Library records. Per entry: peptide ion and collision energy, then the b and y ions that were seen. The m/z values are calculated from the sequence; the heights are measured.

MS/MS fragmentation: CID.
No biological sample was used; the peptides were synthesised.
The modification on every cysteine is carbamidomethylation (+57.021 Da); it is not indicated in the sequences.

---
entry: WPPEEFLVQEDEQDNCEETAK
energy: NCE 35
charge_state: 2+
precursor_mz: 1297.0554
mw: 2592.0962
m_z: [1204.016, 1595.613, 1694.681, 1223.484, 1467.554, 998.498, 851.356, 1338.511, 1370.626, 1742.754, 1155.489, 1807.765, 1255.599, 966.383, 1094.442, 1954.833, 1126.557, 899.430, 1499.669, 1627.728, 786.346, 639.277, 737.313, 1856.797, 510.235, 448.240, 577.283, 1042.442, 612.246, 381.192, 1106.963, 977.920, 734.281]
y: [100, 63, 62, 54, 49, 49, 49, 40, 36, 33, 27, 27, 24, 24, 24, 23, 21, 19, 13, 11, 9, 7, 6, 4, 4, 3, 3, 2, 2, 1, 1, 1, 1]
ann: ["y20++", "y13", "y14", "y10", "y12", "b8", "y7", "y11", "b11", "b14", "y19++", "y15", "b10", "y8", "y9", "y16", "b9", "b7", "b12", "b13", "b6", "b5", "y6", "b15", "b4", "y4", "y5", "y17++", "y10++", "b3", "y18++", "y16++", "y12++"]

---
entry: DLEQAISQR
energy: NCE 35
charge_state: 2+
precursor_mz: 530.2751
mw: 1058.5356
m_z: [390.210, 670.341, 503.294, 702.389, 557.257, 831.432, 574.331, 416.220, 358.161, 229.118, 486.219, 303.178, 757.373, 885.431, 175.119, 472.762, 351.698, 252.150]
y: [100, 62, 42, 28, 28, 27, 26, 18, 12, 12, 10, 9, 7, 4, 3, 3, 1, 1]
ann: ["y3", "b6", "y4", "y6", "b5", "y7", "y5", "y7++", "b3", "b2", "b4", "y2", "b7", "b8", "y1", "y8++", "y6++", "y4++"]

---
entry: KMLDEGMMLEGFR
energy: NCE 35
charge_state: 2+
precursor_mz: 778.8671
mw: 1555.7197
m_z: [1069.480, 940.438, 1297.592, 1184.507, 1428.632, 752.376, 488.254, 379.209, 621.336, 1178.525, 714.820, 508.251, 883.416, 1049.483, 617.296, 936.399, 805.358, 1382.615, 1235.547, 373.227, 674.318, 376.692, 442.212, 618.277, 260.143, 589.766, 649.299, 322.187, 592.757, 535.244, 403.183, 525.245]
y: [100, 90, 73, 63, 54, 43, 40, 29, 27, 23, 22, 20, 18, 15, 15, 12, 11, 10, 10, 9, 9, 9, 6, 6, 4, 4, 4, 3, 3, 2, 1, 1]
ann: ["y9", "y8", "y11", "y10", "y12", "y6", "b4", "y3", "y5", "b10", "y12++", "y4", "y7", "b9", "b5", "b8", "b7", "b12", "b11", "b3", "b6", "y6++", "y7++", "b11++", "b2", "b10++", "y11++", "y2", "y10++", "y9++", "b7++", "b9++"]

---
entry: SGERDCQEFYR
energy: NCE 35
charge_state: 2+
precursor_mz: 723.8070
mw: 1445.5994
m_z: [902.383, 705.262, 962.363, 587.259, 485.251, 545.231, 1109.432, 1017.409, 1272.495, 614.293, 833.321, 742.352, 680.291, 430.204, 338.182, 651.780, 509.208, 555.219, 353.135, 274.103, 481.685, 273.119, 636.751, 417.164, 1359.575, 1302.553]
y: [100, 99, 81, 74, 72, 67, 50, 42, 37, 20, 15, 14, 14, 13, 11, 11, 7, 5, 5, 3, 2, 1, 1, 1, 1, 1]
ann: ["y6", "b6", "b8", "y8++", "y3", "b5", "b9", "y7", "b10", "y4", "b7", "y5", "y10++", "b4", "y2", "y9++", "y7++", "b9++", "b6++", "b3", "b8++", "b5++", "b10++", "b7++", "y10", "y9"]

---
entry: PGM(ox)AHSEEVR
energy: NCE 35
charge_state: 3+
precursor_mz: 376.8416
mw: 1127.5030
m_z: [299.126, 516.232, 363.647, 175.119, 619.305, 428.169, 255.610, 274.187, 403.230, 310.156, 302.117, 510.213, 414.204, 155.081, 202.119, 373.154, 756.363, 597.245, 855.330, 827.401]
y: [100, 35, 30, 19, 19, 18, 17, 16, 10, 7, 6, 4, 4, 3, 3, 1, 1, 1, 1, 1]
ann: ["b6++", "y9++", "b7++", "y1", "y5", "b8++", "b5++", "y2", "y3", "y5++", "b3", "b5", "y7++", "b2", "y3++", "b4", "y6", "b6", "b8", "y7"]

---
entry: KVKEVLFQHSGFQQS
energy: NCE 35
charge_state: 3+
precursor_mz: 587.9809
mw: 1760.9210
m_z: [764.917, 700.888, 828.946, 555.327, 817.420, 234.108, 598.843, 627.354, 566.257, 486.797, 697.461, 918.406, 533.241, 349.234, 653.289, 844.529, 362.167, 790.348, 972.588, 356.266, 228.171, 1065.475, 485.308, 639.317, 589.783, 243.158, 395.678, 1109.647, 1400.769, 1253.700, 1178.559, 1196.679, 1528.827]
y: [100, 29, 28, 7, 4, 4, 2, 2, 2, 2, 2, 1, 1, 1, 1, 1, 1, 1, 1, 1, 1, 1, 1, 1, 1, 1, 1, 1, 1, 1, 1, 1, 1]
ann: ["b13++", "b12++", "b14++", "b9++", "y14++", "y2", "b10++", "b11++", "y5", "b8++", "b6", "y8", "y9++", "b6++", "y6", "b7", "y3", "y7", "b8", "b3", "b2", "y9", "b4", "y11++", "y10++", "b4++", "y7++", "b9", "b12", "b11", "y10", "b10", "b13"]

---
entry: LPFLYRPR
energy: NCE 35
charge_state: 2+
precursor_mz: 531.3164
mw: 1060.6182
m_z: [474.774, 426.248, 591.336, 704.420, 358.213, 851.489, 272.172, 790.461, 211.144, 428.273, 352.714, 887.514, 471.297, 175.119, 444.261, 948.541, 634.360, 395.734, 296.172]
y: [100, 19, 15, 13, 12, 12, 10, 9, 4, 4, 4, 3, 3, 3, 2, 2, 1, 1, 1]
ann: ["y7++", "y6++", "y4", "y5", "b3", "y6", "y2", "b6", "b2", "y3", "y5++", "b7", "b4", "y1", "b7++", "y7", "b5", "b6++", "y4++"]

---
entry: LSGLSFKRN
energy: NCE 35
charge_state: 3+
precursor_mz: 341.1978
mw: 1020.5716
m_z: [454.751, 411.235, 201.123, 382.724, 326.182, 651.357, 417.257, 289.162, 258.145, 564.325, 282.666, 133.061, 371.229, 209.132, 367.216, 821.463, 145.085]
y: [100, 40, 6, 1, 1, 1, 1, 1, 1, 1, 1, 1, 1, 1, 1, 1, 1]
ann: ["y8++", "y7++", "b2", "y6++", "y5++", "y5", "y3", "y2", "b3", "y4", "y4++", "y1", "b4", "y3++", "b7++", "y7", "y2++"]